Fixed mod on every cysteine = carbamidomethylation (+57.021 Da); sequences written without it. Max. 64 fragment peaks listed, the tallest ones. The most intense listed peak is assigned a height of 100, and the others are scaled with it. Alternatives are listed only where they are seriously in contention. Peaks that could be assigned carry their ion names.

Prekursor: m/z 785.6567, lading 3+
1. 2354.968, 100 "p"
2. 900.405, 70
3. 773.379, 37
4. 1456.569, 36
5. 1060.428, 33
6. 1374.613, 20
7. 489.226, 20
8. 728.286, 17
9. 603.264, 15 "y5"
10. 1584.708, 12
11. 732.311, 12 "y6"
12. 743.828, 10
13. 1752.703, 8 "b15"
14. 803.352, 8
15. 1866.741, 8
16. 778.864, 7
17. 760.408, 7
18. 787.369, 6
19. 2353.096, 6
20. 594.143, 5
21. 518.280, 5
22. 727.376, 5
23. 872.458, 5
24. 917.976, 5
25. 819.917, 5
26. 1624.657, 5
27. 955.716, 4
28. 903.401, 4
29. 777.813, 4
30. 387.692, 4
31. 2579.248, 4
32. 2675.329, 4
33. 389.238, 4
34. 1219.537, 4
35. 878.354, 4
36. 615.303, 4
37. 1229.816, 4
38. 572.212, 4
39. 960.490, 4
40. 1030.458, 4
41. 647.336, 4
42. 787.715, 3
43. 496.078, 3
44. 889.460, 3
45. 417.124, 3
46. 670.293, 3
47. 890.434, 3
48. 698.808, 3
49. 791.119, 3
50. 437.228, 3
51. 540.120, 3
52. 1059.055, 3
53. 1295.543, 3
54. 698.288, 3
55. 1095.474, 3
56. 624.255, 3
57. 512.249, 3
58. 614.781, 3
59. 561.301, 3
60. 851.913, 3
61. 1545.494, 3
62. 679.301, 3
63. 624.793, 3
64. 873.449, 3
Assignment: VSVCAETYNPDEEEEDTDPR
Posterior probability: 60%
Other contenders: another sequence or form (40%)

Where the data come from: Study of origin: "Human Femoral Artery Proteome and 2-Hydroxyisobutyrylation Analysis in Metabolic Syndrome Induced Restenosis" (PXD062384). The sample analysed here came from Homo sapiens. Cleaved with trypsin. Measured on timsTOF Pro. Fragment peaks have been charge-reduced to 1+ wherever their charge could be determined.